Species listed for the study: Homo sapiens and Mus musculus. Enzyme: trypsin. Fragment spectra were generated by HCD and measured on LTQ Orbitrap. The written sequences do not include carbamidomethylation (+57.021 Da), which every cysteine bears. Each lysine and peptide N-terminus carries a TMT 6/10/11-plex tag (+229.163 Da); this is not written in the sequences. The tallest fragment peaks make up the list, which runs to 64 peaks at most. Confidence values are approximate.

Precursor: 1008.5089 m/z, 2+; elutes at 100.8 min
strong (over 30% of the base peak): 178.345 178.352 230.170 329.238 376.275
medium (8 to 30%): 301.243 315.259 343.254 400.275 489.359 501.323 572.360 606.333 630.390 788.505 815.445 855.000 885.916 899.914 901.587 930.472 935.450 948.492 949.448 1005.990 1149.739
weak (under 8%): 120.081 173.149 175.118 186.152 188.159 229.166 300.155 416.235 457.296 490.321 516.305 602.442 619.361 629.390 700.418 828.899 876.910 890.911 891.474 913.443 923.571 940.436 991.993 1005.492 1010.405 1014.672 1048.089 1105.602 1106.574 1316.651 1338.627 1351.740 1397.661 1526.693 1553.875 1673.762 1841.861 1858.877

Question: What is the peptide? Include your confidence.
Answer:
1. LFESGQGWFEGLFNR, probability 99%

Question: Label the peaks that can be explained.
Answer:
| m/z | ion |
|---|---|
| 120.081 | immonium F |
| 175.118 | y1 |
| 230.170 | whole tag |
| 315.259 | a1 |
| 343.254 | b1 |
| 490.321 | b2 |
| 606.333 | y5 |
| 619.361 | b3 |
| 891.474 | b6 |
| 948.492 | b7 |
| 1397.661 | y12 |
| 1526.693 | y13 |
| 1673.762 | y14 |

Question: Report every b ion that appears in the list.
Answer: b1, b2, b3, b6 and b7.

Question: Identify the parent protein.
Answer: MLV-related proviral Env polyprotein (P10404, Mus musculus), residues 560 to 574; the same sequence is also encoded elsewhere (other genes: 8).

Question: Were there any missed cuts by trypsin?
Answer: No site was missed.

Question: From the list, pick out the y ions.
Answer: y1, y5, y12, y13 and y14.